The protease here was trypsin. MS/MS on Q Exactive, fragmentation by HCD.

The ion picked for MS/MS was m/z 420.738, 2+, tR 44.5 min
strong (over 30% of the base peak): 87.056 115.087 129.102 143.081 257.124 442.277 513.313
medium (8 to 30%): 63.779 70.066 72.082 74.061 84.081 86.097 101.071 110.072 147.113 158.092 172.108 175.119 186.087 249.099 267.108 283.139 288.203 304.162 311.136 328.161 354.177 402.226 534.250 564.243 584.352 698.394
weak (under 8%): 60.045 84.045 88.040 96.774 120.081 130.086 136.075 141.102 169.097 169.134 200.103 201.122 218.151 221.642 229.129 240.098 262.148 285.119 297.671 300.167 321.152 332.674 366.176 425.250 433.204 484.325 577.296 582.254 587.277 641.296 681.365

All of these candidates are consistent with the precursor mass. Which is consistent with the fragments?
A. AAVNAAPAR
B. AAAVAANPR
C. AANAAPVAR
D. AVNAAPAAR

Candidate C: AANAAPVAR. Tally of matched b and y ions: 4 for A, 4 for B, 9 for C and 1 for D.

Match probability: 99%
Fragment matches: 70.066: Imm-P | 72.082: Imm-V | 87.056: Imm-N | 115.087: a2 | 141.102: int(AP-CO) | 143.081: b2 | 158.092: y1-NH3 | 169.097: int(AP) | 175.119: y1 | 186.087: int(AN) | 221.642: y4(2+) | 229.129: a3 | 240.098: b3-NH3 | 257.124: b3 | 300.167: a4 | 311.136: b4-NH3 | 328.161: b4 | 354.177: int(NAAP) | 425.250: y4-NH3 | 442.277: y4 | 513.313: y5 | 584.352: y6 | 681.365: y7-NH3 | 698.394: y7